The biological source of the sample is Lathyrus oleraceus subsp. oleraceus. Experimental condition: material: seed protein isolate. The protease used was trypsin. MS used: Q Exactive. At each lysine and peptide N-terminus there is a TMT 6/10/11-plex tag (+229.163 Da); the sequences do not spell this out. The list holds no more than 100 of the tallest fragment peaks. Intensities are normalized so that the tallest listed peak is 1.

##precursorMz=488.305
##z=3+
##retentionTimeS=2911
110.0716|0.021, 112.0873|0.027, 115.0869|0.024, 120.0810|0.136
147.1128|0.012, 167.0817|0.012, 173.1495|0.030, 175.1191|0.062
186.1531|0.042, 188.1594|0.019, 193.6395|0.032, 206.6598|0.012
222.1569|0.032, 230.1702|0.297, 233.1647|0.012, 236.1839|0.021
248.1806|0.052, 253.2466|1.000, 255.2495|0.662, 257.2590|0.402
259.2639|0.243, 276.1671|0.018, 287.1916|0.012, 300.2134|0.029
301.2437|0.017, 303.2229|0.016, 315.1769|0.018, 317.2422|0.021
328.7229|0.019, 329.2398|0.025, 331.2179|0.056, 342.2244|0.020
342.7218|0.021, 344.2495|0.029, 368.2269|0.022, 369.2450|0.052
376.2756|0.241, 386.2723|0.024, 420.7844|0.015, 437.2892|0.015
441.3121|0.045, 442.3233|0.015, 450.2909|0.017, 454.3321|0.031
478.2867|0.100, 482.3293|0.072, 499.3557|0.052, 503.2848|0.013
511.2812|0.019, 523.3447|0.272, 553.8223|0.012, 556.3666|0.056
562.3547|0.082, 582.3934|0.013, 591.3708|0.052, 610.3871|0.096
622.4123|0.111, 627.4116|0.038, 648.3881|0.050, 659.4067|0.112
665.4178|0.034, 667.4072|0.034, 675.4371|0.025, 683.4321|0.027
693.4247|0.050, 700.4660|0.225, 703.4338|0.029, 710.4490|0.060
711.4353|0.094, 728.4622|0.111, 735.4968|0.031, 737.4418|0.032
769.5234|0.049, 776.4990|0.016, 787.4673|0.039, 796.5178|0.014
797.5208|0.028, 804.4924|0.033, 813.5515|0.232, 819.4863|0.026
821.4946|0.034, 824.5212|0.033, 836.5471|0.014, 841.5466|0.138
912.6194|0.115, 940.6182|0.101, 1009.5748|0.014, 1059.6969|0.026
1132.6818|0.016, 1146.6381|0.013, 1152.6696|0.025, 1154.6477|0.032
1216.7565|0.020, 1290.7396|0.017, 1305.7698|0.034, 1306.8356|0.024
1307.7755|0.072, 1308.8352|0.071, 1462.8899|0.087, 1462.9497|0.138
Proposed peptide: TFLGRPWK 0.90
Molecular formula: C65[13C]8H113N15[15N]2O14 | Calculated mass: 1461.8862 Da | Share of listed intensity explained: 19% | Bond coverage: 7 of 7 | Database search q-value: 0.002 | Precursor neutral mass: 1461.893 Da | Residues the ladder does not order: none
Peaks accounted for: y1 (376.2756), y2 (562.3547), y3 (659.4067), y7 (1132.6818), b1 (331.2179), b2 (478.2867), b3 (591.3708), b4 (648.3881), b5 (804.4924), b5-NH3 (787.4673), a1 (303.2229), a2 (450.2909), a5 (776.4990), precursor (1462.8899), immonium R-NH3 (112.0873), immonium F (120.0810), tag ion (230.1702)
Another precursor seems to contribute: RLQTLVFK (3+), giving b2 (499.3557), y2 (523.3447), y3 (622.4123), b3 (627.4116), b4 (728.4622), y4 (735.4968), y5 (836.5471), b5 (841.5466), b6 (940.6182)